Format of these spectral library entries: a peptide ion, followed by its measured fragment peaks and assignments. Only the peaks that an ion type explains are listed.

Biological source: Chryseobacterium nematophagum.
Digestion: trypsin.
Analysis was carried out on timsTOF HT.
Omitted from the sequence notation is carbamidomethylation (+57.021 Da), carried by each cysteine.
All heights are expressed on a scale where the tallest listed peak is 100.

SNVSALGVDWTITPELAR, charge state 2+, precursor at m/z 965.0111
370.173	9	b4-H2O
388.184	8	b4
441.211	21	b5-H2O
459.221	16	b5
544.311	17	a6
554.301	10	b6-H2O
555.276	13	b6-NH3
572.308	35	b6
585.336	100	y5
611.316	8	b7-H2O
612.306	8	b7-NH3
629.330	63	b7
686.383	75	y6
710.391	11	b8-H2O
711.367	12	b8-NH3
728.398	32	b8
799.464	28	y7
814.933	8	y15^2
843.413	10	b9
900.511	26	y8
1029.493	10	b10
1086.599	19	y9
1201.620	48	y10
1300.690	16	y11
1357.709	39	y12
1541.820	15	y14
1929.009	45	prec
Estimated probability: 0.99

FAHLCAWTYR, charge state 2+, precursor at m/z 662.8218
251.150	2	int HL
338.160	5	b3-H2O
356.173	27	b3
418.158	2	int CAW
422.203	1	y3-NH3
439.233	5	y3
441.264	5	a4
469.261	5	b4
482.216	2	int AHLC
625.305	7	y4
629.286	4	b5
653.806	3	prec-H2O^2
696.348	18	y5
700.317	1	b6
838.360	2	y6-H2O
856.379	71	y6
886.417	1	b7
951.441	3	y7-H2O
969.461	54	y7
1088.522	3	y8-H2O
1106.523	100	y8
1177.562	17	y9
1324.628	98	prec
Estimated probability: 0.99

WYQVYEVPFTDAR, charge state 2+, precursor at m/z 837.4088
322.153	14	a2
461.189	10	b3-NH3
478.211	40	b3
549.278	10	a4
577.275	25	b4
609.303	10	y5
706.352	100	y6
740.348	12	b5
805.418	16	y7
828.895	9	prec-NH3^2
869.383	17	b6
934.460	33	y8
951.420	12	b7-NH3
1097.526	67	y9
1196.596	39	y10
1306.638	25	y11-H2O
1324.643	17	y11
1487.710	14	y12
1673.787	46	prec
Estimated probability: 0.99